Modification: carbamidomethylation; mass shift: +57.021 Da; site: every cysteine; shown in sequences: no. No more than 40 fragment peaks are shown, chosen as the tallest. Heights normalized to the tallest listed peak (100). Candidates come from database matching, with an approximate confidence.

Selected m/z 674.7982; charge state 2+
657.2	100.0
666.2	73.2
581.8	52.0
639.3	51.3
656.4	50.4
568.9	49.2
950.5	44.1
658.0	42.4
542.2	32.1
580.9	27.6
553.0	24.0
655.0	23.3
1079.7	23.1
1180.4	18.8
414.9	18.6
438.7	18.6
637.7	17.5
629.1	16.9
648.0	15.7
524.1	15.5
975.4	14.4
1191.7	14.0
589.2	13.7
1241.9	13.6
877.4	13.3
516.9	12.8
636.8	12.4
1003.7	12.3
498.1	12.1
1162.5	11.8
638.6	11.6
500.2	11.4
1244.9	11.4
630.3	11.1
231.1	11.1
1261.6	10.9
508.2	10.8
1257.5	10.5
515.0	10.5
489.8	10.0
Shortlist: {"APTETEEASEER": "high, 99%"}
Mods: none | Elemental formula: C53H85N15O26 | Precursor error: +2.1 ppm | Backbone bonds with an ion: 6 of 11 | Species: Ceratopteris richardii | Neutral mass: 1347.582 Da | Order taken from the database: E7-R12
Ion assignments: 666.2 (precursor-H2O++), 581.8 (y10-H2O++), 639.3 (y11++), 950.5 (y8), 1079.7 (y9), 1180.4 (y10), 629.1 (b6), 1162.5 (y10-H2O), 500.2 (b5)

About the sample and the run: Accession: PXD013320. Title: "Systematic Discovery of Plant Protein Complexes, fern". Biological source: Ceratopteris richardii. Proteolysis: trypsin. The instrument used was Orbitrap Fusion. Expect fragment mass errors of up to 0.5 m/z.